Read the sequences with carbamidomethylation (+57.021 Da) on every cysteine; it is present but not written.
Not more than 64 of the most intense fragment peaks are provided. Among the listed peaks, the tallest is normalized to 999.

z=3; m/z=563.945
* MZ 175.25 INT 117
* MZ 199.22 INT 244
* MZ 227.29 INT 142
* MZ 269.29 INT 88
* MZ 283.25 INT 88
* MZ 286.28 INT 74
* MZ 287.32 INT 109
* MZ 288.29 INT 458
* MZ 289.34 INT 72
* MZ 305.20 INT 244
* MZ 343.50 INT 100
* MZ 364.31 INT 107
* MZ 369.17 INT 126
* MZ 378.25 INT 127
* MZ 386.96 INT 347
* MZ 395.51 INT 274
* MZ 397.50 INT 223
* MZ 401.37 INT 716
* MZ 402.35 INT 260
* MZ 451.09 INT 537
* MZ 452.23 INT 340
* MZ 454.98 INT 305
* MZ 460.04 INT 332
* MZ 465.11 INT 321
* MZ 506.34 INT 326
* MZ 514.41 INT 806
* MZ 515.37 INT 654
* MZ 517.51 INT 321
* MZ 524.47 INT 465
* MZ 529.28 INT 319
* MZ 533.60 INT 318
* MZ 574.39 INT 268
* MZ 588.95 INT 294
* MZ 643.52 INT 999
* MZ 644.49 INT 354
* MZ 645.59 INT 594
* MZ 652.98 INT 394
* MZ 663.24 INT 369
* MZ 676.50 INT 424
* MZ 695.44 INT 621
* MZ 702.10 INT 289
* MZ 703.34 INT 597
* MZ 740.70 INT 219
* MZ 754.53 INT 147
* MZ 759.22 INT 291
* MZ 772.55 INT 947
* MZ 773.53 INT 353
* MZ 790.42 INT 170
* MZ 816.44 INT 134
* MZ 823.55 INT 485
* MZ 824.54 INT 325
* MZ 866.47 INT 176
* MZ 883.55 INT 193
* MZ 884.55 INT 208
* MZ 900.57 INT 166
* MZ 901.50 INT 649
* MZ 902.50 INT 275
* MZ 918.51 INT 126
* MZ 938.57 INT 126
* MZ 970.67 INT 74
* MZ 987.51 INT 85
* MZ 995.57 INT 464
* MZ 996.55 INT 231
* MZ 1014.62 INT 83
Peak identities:
- y(1) +R, 175.25
- y(2) +L, 288.29
- y(3) +L, 401.37
- y(4) +L, 514.41
- y(5) +E, 643.52
- y(6) +E, 772.55
- y(6)(2+), 386.96
- y(7) +Q, 900.57
- y(7)(2+), 451.09
- y(8) +S, 987.51
- b(2) +ER, 286.28
- b(5) +ECQ, 703.34
- b(6) +S, 790.42
- b(7) +Q, 918.51
- b(7)(2+), 460.04
- b(8)(2+) +E, 524.47
- b(9)(2+) +E, 588.95
- b(10)(2+) +L, 645.59
- b(11)(2+) +L, 702.10
- y(6)-H2O, 754.53
- y(7)-NH3, 883.55
- y(8)-NH3, 970.67
- b(2)-NH3, 269.29
- y(3) M+1, 402.35
- y(5) M+1, 644.49
- y(6) M+1, 773.53
Plausible peptides:
* ERECQSQEELLLR: confident, 99%
Theoretical neutral mass: 1688.8152 Da
Share of listed intensity explained: 48%
Cleavages seen: 9 of 12
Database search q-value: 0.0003
Taxon: Homo sapiens
Observed mass: 1688.813 Da

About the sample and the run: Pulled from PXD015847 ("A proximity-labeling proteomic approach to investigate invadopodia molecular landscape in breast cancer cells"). The sample was obtained from Homo sapiens. Recorded for this sample: strain: MDA-MB-231; material: cells; extract: avidin pulldown of biotinylated proteins. Proteolysis: trypsin. Mass spectrometer: LTQ Orbitrap Velos. Fragment m/z values are accurate only to about 0.5.